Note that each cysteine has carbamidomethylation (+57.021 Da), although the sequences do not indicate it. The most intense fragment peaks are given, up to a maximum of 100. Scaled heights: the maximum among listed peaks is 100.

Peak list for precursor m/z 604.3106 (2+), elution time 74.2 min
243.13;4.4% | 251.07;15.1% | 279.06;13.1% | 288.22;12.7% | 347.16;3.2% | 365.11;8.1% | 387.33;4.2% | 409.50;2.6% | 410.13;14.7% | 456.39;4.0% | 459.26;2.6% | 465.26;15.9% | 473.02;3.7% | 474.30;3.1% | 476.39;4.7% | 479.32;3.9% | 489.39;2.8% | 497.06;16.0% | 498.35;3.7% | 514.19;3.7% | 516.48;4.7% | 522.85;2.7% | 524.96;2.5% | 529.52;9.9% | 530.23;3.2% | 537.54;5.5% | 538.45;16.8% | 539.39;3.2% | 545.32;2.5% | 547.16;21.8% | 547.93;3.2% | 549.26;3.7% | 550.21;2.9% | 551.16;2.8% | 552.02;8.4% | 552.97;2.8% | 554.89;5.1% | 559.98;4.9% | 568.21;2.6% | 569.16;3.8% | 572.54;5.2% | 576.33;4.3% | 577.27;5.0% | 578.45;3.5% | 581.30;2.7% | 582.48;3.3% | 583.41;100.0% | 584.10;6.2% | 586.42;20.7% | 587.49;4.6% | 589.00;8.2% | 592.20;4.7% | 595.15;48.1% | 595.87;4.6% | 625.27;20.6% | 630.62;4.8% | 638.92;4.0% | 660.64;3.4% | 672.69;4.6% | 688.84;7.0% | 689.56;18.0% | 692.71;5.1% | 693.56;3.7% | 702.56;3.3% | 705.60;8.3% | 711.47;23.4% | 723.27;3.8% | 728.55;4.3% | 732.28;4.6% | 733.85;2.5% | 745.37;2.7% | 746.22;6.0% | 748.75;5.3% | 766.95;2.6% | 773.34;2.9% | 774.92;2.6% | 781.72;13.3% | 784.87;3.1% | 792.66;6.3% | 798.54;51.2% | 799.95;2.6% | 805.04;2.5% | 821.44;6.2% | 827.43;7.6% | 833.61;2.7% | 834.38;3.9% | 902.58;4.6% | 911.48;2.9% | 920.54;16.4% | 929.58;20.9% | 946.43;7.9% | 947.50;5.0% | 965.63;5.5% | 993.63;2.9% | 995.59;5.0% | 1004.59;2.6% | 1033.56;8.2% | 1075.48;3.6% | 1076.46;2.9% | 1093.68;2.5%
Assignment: DYMSQPVVLR
Probability: 99%
Next best: nothing close
Mods: none; Error: -0.0 ppm; Bond coverage: 8 of 9; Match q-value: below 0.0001; From protein: CBS domain pair protein (NWMN_1467, A0A0H3KGR4); Order not shown by the fragments: P6-V7
Explained peaks: [(251.07, "a2"), (279.06, "b2"), (288.22, "y2"), (387.33, "y3"), (410.13, "b3"), (465.26, "y8^2"), (497.06, "b4"), (547.16, "y9^2"), (583.41, "y5"), (595.15, "parent-H2O^2"), (625.27, "b5"), (711.47, "y6"), (798.54, "y7"), (821.44, "b7"), (920.54, "b8"), (929.58, "y8"), (1033.56, "b9")]

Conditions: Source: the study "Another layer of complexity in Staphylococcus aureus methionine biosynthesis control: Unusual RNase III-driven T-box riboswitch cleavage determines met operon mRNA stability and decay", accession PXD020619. Sample species: Staphylococcus aureus subsp. aureus str. Newman. Conditions of this sample: strain: Newman; material: cells; medium: chemically defined medium without methionine; treatment: methionine addition after methionine deprivation; dose: 10 mM methionine; time: 240 min after methionine addition; method: Orbitrap Elite, label-free. The sample was digested using trypsin. Fragmentation was carried out by CID. Low-resolution MS/MS; allow 0.5 m/z on fragment masses.